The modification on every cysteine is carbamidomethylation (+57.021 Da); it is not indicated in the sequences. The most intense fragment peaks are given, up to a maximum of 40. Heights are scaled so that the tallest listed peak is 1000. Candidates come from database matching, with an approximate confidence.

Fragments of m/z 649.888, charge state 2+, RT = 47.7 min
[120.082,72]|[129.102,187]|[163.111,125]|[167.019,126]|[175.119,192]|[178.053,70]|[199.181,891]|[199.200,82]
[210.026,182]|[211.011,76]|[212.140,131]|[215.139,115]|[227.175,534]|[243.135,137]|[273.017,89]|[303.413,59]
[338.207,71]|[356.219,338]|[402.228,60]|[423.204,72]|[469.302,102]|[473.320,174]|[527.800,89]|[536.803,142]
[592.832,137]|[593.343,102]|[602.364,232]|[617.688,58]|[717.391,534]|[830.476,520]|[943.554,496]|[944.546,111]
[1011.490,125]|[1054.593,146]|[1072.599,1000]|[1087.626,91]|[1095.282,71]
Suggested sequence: LIELLDEGLKR
Certainty: 0.99
Elemental formula: C58H103N15O18 | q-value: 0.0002 | Measured neutral mass: 1297.761 Da | Order taken from the database: G8-K10
Ion assignments: y9 = 1072.599, a2 = 199.181, y6 = 717.391, b2 = 227.175, y7 = 830.476, y8 = 943.554, b3 = 356.219, y5 = 602.364, y1 = 175.119, y4 = 473.320, y9-H2O = 1054.593, y9²⁺ = 536.803, IE internal = 243.135, IE-CO internal = 215.139, b4 = 469.302, y10²⁺ = 593.343, y9-H2O²⁺ = 527.800, b3-H2O = 338.207

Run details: Enzyme used for proteolysis: trypsin. MS/MS on Q Exactive, fragmentation by HCD.